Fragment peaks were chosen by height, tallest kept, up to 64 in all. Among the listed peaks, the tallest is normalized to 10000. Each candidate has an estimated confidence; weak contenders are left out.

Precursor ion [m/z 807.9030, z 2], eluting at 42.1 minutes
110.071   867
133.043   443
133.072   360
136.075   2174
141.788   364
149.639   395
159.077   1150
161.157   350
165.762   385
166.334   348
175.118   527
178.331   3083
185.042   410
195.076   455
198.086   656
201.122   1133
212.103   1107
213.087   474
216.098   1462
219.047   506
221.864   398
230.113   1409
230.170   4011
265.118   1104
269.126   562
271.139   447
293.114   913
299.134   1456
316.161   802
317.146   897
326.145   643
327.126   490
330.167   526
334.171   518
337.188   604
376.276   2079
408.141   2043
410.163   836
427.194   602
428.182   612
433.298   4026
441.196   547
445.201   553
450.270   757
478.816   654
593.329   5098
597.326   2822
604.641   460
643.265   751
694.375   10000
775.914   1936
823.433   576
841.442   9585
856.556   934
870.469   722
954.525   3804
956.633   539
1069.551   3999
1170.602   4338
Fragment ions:
376.28	y(1)
433.30	y(2)
593.33	y(3)
694.38	y(4)
841.44	y(5)
954.53	y(6)
1069.55	y(7)
1170.60	y(8)
159.08	b(2)
216.10	b(3)
317.15	b(4)
445.20	b(5)
823.43	y(5)-H2O
198.09	b(3)-H2O
299.13	b(4)-H2O
427.19	b(5)-H2O
428.18	b(5)-NH3
643.27	b(7)-H2O
212.10	int(TQ-H2O)
230.11	int(TQ)
330.17	int(TDL)
133.04	imm C(cam)
230.17	intact tag
Best hit: TGGTQTDLFTC[+57.0215]GK[+229.1629]
ID confidence: 0.99
Alternatives: none found
Mods: carbamidomethylation on C11 and a TMT 6/10/11-plex tag on K13 | Formula: C65[13C]4H112N17[15N]O24S | Error: -0.5 ppm | Share of listed intensity explained: 66% | Cleavages seen: 11 of 12 | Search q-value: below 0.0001 | Observed mass: 1613.791 Da | Stretches of unproven order: T1-G2

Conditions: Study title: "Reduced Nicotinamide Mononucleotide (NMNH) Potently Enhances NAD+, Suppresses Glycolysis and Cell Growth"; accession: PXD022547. Derived from Homo sapiens. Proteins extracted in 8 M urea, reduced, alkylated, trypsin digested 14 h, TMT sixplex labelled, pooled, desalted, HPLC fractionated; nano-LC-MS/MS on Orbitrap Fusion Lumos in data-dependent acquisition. Conditions of this sample: material: cultured cells. Digestion of the proteins employed trypsin. Fragmentation: HCD; instrument: Orbitrap Fusion Lumos.